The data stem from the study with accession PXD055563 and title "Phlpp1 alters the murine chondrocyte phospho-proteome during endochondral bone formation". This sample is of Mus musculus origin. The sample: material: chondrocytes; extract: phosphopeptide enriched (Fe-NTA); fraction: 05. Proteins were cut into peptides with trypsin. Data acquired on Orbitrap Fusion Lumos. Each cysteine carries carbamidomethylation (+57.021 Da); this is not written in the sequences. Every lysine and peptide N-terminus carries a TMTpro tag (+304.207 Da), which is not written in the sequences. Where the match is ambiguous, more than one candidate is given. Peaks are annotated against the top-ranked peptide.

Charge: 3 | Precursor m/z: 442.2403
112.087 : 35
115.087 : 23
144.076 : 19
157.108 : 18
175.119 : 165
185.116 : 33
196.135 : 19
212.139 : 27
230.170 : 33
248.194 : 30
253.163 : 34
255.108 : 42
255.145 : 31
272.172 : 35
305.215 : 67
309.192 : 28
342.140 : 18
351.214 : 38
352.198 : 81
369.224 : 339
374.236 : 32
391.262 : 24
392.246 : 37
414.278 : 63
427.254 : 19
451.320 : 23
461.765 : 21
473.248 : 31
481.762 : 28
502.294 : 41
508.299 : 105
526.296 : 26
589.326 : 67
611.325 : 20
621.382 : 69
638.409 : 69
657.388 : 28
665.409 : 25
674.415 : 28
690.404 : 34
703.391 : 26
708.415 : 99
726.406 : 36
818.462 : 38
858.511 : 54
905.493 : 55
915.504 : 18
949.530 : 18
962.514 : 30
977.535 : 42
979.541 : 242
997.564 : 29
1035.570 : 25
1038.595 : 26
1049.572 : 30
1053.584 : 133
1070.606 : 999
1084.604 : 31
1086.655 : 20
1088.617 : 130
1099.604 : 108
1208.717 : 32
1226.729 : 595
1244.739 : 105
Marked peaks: y1 = 175.119, y2 = 272.172, y3 = 369.224, y3^2 = 185.116, y5 = 638.409, y7^2 = 427.254, y1-H2O = 157.108, y2-NH3 = 255.145, y3-H2O = 351.214, y3-NH3 = 352.198, y4-NH3 = 508.299, y5-NH3 = 621.382, y6-NH3 = 708.415, b2-H3PO4 = 502.294, b3-H3PO4 = 589.326, b5-H3PO4 = 858.511, imm. R-NH3 = 112.087, whole tag = 305.215
Ranked matches:
  S[Phospho]QSLRPPR (0.90)
  SQS[Phospho]LRPPR (0.05)
Modified residues: phosphorylation on S1 | Chemical formula: C47[13C]7H95N16[15N]2O18P | Theoretical neutral mass: 1323.6985 Da | Matched intensity: 28% | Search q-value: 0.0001 | Protein match: Splicing factor Cactin (Cactin, Q9CS00) | Protein positions: 94-101 | Protein's organism: Mus musculus | Precursor neutral mass: 1323.699 Da | Order not shown by the fragments: Q2-S3, L4-R5